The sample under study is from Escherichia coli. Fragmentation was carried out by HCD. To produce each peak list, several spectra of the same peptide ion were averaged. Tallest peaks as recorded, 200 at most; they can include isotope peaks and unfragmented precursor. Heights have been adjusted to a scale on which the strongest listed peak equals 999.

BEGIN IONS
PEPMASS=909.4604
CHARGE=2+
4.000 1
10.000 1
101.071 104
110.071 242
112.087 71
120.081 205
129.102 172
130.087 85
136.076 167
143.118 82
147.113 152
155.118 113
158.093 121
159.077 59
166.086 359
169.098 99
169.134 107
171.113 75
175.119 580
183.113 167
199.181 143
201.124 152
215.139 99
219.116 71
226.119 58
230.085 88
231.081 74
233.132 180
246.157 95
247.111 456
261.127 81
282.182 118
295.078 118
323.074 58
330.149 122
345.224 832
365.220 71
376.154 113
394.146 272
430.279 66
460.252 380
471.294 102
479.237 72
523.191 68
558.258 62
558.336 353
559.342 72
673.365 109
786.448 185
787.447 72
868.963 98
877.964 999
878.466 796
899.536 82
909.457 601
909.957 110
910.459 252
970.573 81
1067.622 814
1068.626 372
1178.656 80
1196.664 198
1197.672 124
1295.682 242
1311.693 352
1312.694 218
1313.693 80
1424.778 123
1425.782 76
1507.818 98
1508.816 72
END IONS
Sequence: VM[Oxidation]M[Oxidation]IDEPAILDQAIAR
Certainty: 0.99
Not ruled out: -
PTMs: oxidation on M2 and oxidation on M3; Molecular formula: C77H132N20O26S2; Intensity explained: 50%; Backbone bonds with an ion: 13 of 15; Protein: Sugar phosphatase YidA (yidA, P0A8Y5); Position in protein: 154-169; Taxon: Escherichia coli; Residues whose order the peaks leave open: V1-M2, A13-I14
Peak assignments: 101.071 is imm Q | 112.087 is imm R-NH3 | 158.093 is y1-NH3 | 175.119 is y1 | 183.113 is b2-CH4SO | 219.116 is a2 | 246.157 is y2 | 247.111 is b2 | 282.182 is internal PAI | 330.149 is b3-CH4SO | 376.154 is internal M[Oxidation]ID | 394.146 is b3 | 430.279 is y4 | 523.191 is internal M[Oxidation]M[Oxidation]ID | 558.258 is b5-CH4SO | 558.336 is y5 | 559.342 is y5 iso1 | 673.365 is y6 | 786.448 is y7 | 787.447 is y7 iso1 | 899.536 is y8 | 909.457 is precursor++ | 909.957 is precursor++ iso1 | 970.573 is y9 | 1067.622 is y10 | 1068.626 is y10 iso1 | 1178.656 is y11-H2O | 1196.664 is y11 | 1197.672 is y11 iso1 | 1311.693 is y12 | 1312.694 is y12 iso1 | 1313.693 is y12 iso2 | 1424.778 is y13 | 1425.782 is y13 iso1 | 1507.818 is y14-CH4SO | 1508.816 is y14-CH4SO iso1